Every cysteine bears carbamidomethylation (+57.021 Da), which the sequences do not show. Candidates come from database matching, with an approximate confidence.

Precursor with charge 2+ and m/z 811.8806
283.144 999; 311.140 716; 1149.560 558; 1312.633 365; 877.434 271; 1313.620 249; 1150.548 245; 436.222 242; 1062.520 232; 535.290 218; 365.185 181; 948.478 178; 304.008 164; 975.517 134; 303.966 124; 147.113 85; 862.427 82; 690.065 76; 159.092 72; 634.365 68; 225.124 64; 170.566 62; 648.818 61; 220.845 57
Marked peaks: 147.113 (y1+ +K); 365.185 (y3+ +SM); 436.222 (y4+ +A); 535.290 (y5+ +V); 634.365 (y6+ +V); 877.434 (y8+ +DQ); 948.478 (y9+ +A); 1062.520 (y10+ +N); 1149.560 (y11+ +S); 1312.633 (y12+ +Y); 311.140 (b2+ +YF); 283.144 (a2+)
Possible peptides:
  YFYSNADQVVASMK 99%
Precursor mass error: +1.2 ppm
Explained intensity: 75%
Cleavages seen: 10 of 13
Measured neutral mass: 1621.747 Da
Residues the ladder does not order: Y1-F2, D7-Q8, S12-M13

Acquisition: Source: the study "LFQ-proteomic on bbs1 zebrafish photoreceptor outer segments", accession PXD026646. Origin (species): Danio rerio. Sample conditions: material: photoreceptor outer segments (retina); genotype: bbs1 knockout; time: adult, 5 months; extract: sucrose gradient enriched outer segments. The proteins had been digested by trypsin. Mass spectrometer Q Exactive HF, fragmentation HCD.